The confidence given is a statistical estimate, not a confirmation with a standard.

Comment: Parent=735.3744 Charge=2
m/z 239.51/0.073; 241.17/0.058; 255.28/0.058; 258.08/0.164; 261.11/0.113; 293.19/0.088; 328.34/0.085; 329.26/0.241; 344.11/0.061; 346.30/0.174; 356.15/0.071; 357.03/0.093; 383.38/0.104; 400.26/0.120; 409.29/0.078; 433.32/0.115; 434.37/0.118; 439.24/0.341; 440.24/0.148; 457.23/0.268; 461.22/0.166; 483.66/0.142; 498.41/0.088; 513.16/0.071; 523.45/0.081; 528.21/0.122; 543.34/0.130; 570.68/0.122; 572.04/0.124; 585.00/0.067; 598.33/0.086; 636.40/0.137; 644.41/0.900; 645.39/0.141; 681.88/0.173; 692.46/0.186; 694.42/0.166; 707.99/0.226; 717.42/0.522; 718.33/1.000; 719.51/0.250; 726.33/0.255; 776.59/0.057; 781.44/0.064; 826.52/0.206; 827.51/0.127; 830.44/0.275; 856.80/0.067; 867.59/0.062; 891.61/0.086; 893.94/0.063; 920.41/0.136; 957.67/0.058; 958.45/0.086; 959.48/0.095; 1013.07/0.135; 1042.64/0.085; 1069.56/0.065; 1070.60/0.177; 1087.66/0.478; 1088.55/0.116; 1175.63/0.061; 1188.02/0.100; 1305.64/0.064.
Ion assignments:
| m/z | ion |
|---|---|
| 329.26 | y3+ +PGR |
| 400.26 | y4+ +A |
| 644.41 | y6+ +PM[+15.9949] |
| 830.44 | y8+ +DA |
| 958.45 | y9+ +Q |
| 1087.66 | y10+ +E |
| 383.38 | b4+ |
| 826.52 | b8+ |
| 1070.60 | b10+ +PM[+15.9949] |
| 1069.56 | y10-H2O+ |
| 585.00 | y11-H2O++ |
| 1042.64 | a10+ |
| 726.33 | prec-H2O++ |
| 645.39 | y6+ M+1 |
| 827.51 | b8+ M+1 |
| 1088.55 | y10+ M+1 |
Likeliest peptide: VALVEQDAPM[+15.9949]APGR 90%
Chemical formula: C62H104N18O21S
Theoretical neutral mass: 1468.7344 Da
Precursor error: -0.1 ppm
Bonds covered: 6 of 13
From protein: Progesterone receptor (PGR, P06401)
Order taken from the database: V1-V4, D7-A8, P9-M10, P12-R14

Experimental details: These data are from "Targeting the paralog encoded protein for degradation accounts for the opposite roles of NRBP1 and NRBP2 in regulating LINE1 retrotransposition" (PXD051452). Sample species: Homo sapiens. CHAPS lysis, anti-NRBP1/2 or IgG immunoprecipitation on Protein G Dynabeads, 4–12% Bis-Tris gel, in-gel trypsin digestion; nanoLC C18 on LTQ Orbitrap XL (TOP5) or Orbitrap Elite (TOP25), data-dependent acquisition. The sample: strain: MCF-7; material: cells; extract: immunoprecipitate, in-gel trypsin digest. Digestion: trypsin. Expect fragment mass errors of up to 0.5 m/z.